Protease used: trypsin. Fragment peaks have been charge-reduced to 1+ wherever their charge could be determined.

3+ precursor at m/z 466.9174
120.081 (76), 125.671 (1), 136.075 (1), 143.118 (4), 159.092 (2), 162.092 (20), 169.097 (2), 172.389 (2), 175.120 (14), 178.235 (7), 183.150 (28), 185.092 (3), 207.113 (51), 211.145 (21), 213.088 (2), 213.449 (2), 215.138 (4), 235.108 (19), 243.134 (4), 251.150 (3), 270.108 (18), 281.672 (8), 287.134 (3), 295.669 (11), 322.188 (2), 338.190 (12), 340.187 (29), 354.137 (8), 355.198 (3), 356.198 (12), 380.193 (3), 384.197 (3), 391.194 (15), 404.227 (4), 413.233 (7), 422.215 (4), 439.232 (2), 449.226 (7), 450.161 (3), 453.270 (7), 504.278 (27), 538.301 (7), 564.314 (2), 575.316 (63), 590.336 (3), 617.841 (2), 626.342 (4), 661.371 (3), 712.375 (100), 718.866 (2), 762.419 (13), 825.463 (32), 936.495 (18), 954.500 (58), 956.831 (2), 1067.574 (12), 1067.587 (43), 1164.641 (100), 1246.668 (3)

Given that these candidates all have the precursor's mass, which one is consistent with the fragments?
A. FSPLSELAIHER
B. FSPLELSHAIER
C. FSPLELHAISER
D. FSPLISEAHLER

C: FSPLELHAISER.

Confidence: 0.99
Interpreted peaks:
120.081 → imm. F
175.120 → y1
183.150 → internal PL-CO
185.092 → internal SP
207.113 → a2
211.145 → internal PL
215.138 → internal LE-CO
235.108 → b2
243.134 → internal LE
251.150 → internal LH
287.134 → y2-NH3
322.188 → internal LHA
340.187 → internal PLE
380.193 → internal ELH
391.194 → y3
404.227 → y7-H2O(2+)
413.233 → y7(2+)
439.232 → b8-H2O(2+)
453.270 → internal PLEL
504.278 → y4
575.316 → y5
626.342 → y11(2+)
661.371 → internal PLELHA
712.375 → y6
825.463 → y7
936.495 → y8-H2O
954.500 → y8
1067.587 → y9
1164.641 → y10